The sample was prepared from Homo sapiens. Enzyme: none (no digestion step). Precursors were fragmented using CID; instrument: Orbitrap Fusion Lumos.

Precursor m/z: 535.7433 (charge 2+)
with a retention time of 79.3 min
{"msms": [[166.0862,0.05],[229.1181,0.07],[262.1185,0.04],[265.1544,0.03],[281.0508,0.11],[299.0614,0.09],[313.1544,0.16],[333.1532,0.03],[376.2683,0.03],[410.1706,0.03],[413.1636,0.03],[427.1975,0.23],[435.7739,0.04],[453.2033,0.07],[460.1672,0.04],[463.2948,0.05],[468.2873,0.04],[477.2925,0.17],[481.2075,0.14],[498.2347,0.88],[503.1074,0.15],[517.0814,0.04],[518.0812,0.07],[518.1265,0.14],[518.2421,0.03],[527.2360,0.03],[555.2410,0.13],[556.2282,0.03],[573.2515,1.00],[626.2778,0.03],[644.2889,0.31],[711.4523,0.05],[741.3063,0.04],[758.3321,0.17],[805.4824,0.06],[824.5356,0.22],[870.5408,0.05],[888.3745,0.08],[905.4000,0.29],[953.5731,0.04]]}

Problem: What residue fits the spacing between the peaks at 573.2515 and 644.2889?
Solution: The match is alanine (A): gap 71.0374, residue mass 71.0371.

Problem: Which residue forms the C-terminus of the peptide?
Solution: F (phenylalanine).

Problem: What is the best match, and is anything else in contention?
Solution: TENDIANFF [99%]

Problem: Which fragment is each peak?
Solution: y1 = 166.0862; y2 = 313.1544; y3 = 427.1975; y4 = 498.2347; b4 = 460.1672; b5 = 573.2515; b6 = 644.2889; b7 = 758.3321; b8 = 905.4000; y3-NH3 = 410.1706; y4-NH3 = 481.2075; b5-H2O = 555.2410; b5-NH3 = 556.2282; b6-H2O = 626.2778; b7-NH3 = 741.3063; b8-NH3 = 888.3745; int(DI) = 229.1181; int(NF) = 262.1185; int(ANF) = 333.1532

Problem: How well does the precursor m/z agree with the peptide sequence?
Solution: Theoretical m/z = 535.7431, thus error = +0.4 ppm.

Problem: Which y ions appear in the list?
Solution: y1, y2, y3 and y4.